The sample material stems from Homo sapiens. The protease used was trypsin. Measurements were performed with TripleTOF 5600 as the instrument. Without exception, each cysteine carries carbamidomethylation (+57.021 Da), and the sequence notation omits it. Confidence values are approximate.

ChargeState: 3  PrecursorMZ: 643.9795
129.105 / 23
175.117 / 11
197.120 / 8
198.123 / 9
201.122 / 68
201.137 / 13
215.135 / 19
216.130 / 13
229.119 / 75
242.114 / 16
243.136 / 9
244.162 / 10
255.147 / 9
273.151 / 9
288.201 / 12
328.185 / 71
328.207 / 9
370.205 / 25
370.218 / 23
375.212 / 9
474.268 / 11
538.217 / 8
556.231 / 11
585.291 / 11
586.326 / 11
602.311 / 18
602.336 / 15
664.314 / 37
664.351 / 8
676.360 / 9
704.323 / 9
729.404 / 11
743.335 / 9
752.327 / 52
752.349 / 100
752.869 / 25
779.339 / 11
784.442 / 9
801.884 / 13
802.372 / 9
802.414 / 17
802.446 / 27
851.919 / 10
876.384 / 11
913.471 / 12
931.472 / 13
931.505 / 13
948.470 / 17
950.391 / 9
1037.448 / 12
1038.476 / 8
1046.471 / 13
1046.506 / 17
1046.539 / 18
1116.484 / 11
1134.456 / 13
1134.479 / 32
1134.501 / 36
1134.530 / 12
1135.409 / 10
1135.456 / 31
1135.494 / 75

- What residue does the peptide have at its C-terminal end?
  It is arginine (R).

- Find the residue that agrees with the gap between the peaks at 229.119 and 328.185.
  Gap 99.066: valine (V), residue mass 99.068.

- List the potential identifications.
  DLVVPGSKPSGNDSCELR [99%]

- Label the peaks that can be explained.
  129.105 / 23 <?>
175.117 / 11 <y1>
197.120 / 8 <?>
198.123 / 9 <?>
201.122 / 68 <a2>
201.137 / 13 <?>
215.135 / 19 <?>
216.130 / 13 <?>
229.119 / 75 <b2>
242.114 / 16 <int. PGS>
243.136 / 9 <?>
244.162 / 10 <?>
255.147 / 9 <?>
273.151 / 9 <?>
288.201 / 12 <y2>
328.185 / 71 <b3>
328.207 / 9 <?>
370.205 / 25 <?>
370.218 / 23 <?>
375.212 / 9 <?>
474.268 / 11 <?>
538.217 / 8 <?>
556.231 / 11 <?>
585.291 / 11 <?>
586.326 / 11 <?>
602.311 / 18 <?>
602.336 / 15 <?>
664.314 / 37 <y5>
664.351 / 8 <?>
676.360 / 9 <?>
704.323 / 9 <?>
729.404 / 11 <?>
743.335 / 9 <y14-H2O(2+)>
752.327 / 52 <?>
752.349 / 100 <y14(2+)>
752.869 / 25 <?>
779.339 / 11 <y6>
784.442 / 9 <?>
801.884 / 13 <y15(2+)>
802.372 / 9 <?>
802.414 / 17 <?>
802.446 / 27 <?>
851.919 / 10 <?>
876.384 / 11 <?>
913.471 / 12 <?>
931.472 / 13 <?>
931.505 / 13 <?>
948.470 / 17 <?>
950.391 / 9 <y8>
1037.448 / 12 <y9>
1038.476 / 8 <?>
1046.471 / 13 <?>
1046.506 / 17 <?>
1046.539 / 18 <?>
1116.484 / 11 <y10-H2O>
1134.456 / 13 <?>
1134.479 / 32 <y10>
1134.501 / 36 <?>
1134.530 / 12 <?>
1135.409 / 10 <?>
1135.456 / 31 <?>
1135.494 / 75 <?>

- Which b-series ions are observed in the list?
  b2 and b3.

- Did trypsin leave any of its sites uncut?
  Zero missed sites.